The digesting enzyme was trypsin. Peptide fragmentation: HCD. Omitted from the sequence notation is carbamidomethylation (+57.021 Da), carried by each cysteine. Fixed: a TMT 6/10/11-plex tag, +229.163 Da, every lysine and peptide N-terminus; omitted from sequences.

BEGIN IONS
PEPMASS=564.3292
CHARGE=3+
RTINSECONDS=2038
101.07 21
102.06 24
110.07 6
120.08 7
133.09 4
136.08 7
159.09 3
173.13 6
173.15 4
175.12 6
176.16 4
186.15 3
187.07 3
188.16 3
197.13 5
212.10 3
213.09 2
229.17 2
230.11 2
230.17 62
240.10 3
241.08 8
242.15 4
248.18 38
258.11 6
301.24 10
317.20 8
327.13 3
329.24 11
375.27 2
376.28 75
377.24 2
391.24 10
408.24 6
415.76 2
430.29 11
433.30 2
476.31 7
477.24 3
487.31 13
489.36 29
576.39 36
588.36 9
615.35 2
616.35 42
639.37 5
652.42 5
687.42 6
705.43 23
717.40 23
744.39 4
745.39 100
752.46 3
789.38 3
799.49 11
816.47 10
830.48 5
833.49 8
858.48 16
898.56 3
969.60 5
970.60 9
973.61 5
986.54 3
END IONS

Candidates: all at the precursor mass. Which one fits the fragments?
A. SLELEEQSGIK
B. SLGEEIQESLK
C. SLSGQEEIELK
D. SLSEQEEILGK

Best fit: B

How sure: 0.99
Marked peaks:
| m/z | ion |
|---|---|
| 745.39 | b5 |
| 376.28 | y1 |
| 230.17 | whole tag |
| 616.35 | b4 |
| 576.39 | y3 |
| 489.36 | y2 |
| 102.06 | E immonium |
| 705.43 | y4 |
| 717.40 | a5 |
| 101.07 | Q immonium |
| 858.48 | b6 |
| 487.31 | b3 |
| 430.29 | b2 |
| 816.47 | y5-NH3 |
| 588.36 | a4 |
| 833.49 | y5 |
| 317.20 | b1 |
| 408.24 | y5-H2O++ |
| 687.42 | y4-H2O |
| 258.11 | QE internal |
| 830.48 | a6 |
| 242.15 | IQ internal |
| 240.10 | QE-H2O internal |
| 986.54 | b7 |
| 187.07 | GE internal |
| 230.11 | QE-CO internal |